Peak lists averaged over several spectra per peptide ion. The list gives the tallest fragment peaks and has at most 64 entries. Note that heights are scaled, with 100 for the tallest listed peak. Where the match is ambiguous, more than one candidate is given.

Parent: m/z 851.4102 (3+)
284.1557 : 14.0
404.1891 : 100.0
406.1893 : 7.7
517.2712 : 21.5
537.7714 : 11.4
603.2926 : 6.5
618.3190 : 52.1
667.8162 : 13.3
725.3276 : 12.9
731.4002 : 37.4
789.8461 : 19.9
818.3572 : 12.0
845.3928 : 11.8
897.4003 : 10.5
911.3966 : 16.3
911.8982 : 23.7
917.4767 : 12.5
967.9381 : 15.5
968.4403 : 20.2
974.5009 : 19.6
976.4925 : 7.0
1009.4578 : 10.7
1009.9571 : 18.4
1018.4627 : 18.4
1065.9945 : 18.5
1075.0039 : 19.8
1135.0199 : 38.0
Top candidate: SPVPLGTHADVMEDEGWITIPC[+57.0215]K [confident]
Modifications: carbamidomethylation on C22
Explained intensity: 96%
Stretches of unproven order: S1-V3, P4-V11, P21-K23
Explained peaks: 404.19 y3 +PC[+57.0215]K | 517.27 y4 +I | 618.32 y5 +T | 731.40 y6 +I | 917.48 y7 +W | 974.50 y8 +G | 1135.02 y20++ | 284.16 b3 +SPV | 537.77 b11++ | 603.29 b12++ +M | 667.82 b13++ +E | 725.33 b14++ +D | 789.85 b15++ +E | 818.36 b16++ +G | 911.40 b17++ +W | 967.94 b18++ +I | 1018.46 b19++ +T | 1075.00 b20++ +I | 1009.46 b19-H2O++ | 1065.99 b20-H2O++ | 845.39 precursor-H2O+++ | 911.90 b17++ isotope | 968.44 b18++ isotope | 1009.96 b19-H2O++ isotope

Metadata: In terms of species, the sample is from Zea mays. Fragmentation was done with CID.